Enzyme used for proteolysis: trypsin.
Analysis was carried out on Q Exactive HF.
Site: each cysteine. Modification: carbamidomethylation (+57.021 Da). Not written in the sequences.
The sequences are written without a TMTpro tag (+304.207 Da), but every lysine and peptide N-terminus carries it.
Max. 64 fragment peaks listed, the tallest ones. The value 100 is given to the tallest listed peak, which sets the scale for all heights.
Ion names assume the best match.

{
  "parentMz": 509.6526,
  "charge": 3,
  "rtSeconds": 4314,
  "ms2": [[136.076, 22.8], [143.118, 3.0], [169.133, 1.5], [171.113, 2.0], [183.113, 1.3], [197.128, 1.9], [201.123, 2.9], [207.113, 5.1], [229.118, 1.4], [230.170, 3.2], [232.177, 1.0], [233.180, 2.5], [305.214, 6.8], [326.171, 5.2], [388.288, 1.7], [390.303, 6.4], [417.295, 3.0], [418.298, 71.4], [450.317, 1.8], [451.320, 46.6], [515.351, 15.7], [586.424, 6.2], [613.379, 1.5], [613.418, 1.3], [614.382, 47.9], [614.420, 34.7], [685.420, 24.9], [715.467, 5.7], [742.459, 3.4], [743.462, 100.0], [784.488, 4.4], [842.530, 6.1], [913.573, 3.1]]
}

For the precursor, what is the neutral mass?
Result 1525.936 Da; calc: (m/z − 1.00728) × 3.

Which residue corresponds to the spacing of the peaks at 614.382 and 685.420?
The gap equals 71.038 and corresponds to alanine (A), which has a residue mass of 71.037.

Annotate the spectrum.
451.320 is y1, 614.382 is y2, 685.420 is y3, 784.488 is y4, 418.298 is b1, 515.351 is b2, 614.420 is b3, 743.462 is b4, 842.530 is b5, 913.573 is b6, 390.303 is a1, 586.424 is a3, 715.467 is a4, 143.118 is internal VA-CO, 169.133 is internal PV-CO, 171.113 is internal VA, 197.128 is internal PV, 201.123 is internal VE-CO, 229.118 is internal VE, 326.171 is internal PVE, 136.076 is immonium Y, 305.214 is whole tag

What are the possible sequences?
- LPVEVAYK | 99%

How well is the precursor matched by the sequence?
The mass error is -0.4 ppm, as the calculated m/z is 509.6528.

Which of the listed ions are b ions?
b1, b2, b3, b4, b5 and b6.

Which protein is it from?
Plectin (Plec, P30427), residues 4201 to 4208.

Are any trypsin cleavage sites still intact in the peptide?
Zero.